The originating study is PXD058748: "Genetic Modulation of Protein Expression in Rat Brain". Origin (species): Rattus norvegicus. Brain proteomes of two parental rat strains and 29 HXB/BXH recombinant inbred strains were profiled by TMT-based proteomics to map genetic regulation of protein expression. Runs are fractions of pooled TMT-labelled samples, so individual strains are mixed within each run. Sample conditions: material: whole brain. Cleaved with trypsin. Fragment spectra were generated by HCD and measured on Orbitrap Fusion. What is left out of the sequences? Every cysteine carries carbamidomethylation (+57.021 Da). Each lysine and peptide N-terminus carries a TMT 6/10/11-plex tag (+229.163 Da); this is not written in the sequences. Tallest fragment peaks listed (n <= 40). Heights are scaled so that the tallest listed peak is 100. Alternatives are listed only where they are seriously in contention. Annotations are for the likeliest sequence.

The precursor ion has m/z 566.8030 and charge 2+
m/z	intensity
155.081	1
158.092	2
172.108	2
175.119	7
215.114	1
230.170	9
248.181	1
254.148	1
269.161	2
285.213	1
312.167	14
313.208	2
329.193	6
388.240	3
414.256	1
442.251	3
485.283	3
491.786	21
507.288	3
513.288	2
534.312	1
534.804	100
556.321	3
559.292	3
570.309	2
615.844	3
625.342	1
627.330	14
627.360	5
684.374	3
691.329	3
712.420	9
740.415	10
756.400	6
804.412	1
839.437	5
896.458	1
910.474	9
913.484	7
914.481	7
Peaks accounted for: 175.12 y_1 +R, 329.19 y_3 +PG, 556.32 y_6 +GGI, 627.36 y_7 +A, 756.40 y_8 +E, 691.33 b_5, 804.41 b_6 +I, 158.09 y_1-NH3, 215.11 y_2-NH3, 312.17 y_3-NH3, 442.25 b_2-CH4SO, 513.29 b_3-CH4SO, 570.31 b_4-CH4SO, 627.33 b_5-CH4SO, 740.42 b_6-CH4SO, 534.80 parent-CH4SO²⁺, 230.17 cleaved tag
Match: M[Oxidation]EAGGIPGR
Confidence in the match: highly likely
Calculated mass: 1131.5909 Da
Error: +0.5 ppm
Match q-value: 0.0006